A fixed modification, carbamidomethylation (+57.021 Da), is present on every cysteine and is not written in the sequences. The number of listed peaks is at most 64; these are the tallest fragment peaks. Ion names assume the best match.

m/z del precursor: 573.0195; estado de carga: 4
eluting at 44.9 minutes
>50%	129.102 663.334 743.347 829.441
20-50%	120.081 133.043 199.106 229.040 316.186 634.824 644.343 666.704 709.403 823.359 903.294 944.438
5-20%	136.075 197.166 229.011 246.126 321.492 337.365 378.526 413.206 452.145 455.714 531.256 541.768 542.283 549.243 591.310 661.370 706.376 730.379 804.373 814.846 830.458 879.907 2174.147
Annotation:
mz,ion
413.206,y6(2+)
541.768,y8(2+) +KE
591.310,y9(2+) +V
634.824,y10(2+) +S
663.334,y11(2+) +G
743.347,y12(2+) +C
823.359,y13(2+) +C
549.243,y13(3+)
879.907,y14(2+) +L
944.438,y15(2+) +E
531.256,b4
644.343,b5 +L
804.373,b6 +C
814.846,y13-NH3(2+)
133.043,immonium C(cam)
136.075,immonium Y
Ranked matches:
* KCIELCCGSVKEMRERYA: 0.99
PTMs: only the fixed ones; Formula: C93H157N29O30S4; Calculated monoisotopic mass: 2288.0534 Da; Precursor mass error: -2.0 ppm; Intensity explained: 46%; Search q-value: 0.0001; Order taken from the database: K1-I3, K11-E12, M13-A18

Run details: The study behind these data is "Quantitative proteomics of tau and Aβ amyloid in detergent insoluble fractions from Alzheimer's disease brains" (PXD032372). Sample organism: Homo sapiens. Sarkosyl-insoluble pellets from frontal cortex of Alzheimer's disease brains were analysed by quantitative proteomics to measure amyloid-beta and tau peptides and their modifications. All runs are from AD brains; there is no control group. Recorded for this sample: material: frontal cortex; clinical group: Alzheimer's disease. Digestion of the proteins employed Lys-N. Peptides were fragmented with HCD and the spectra were recorded on Orbitrap Eclipse.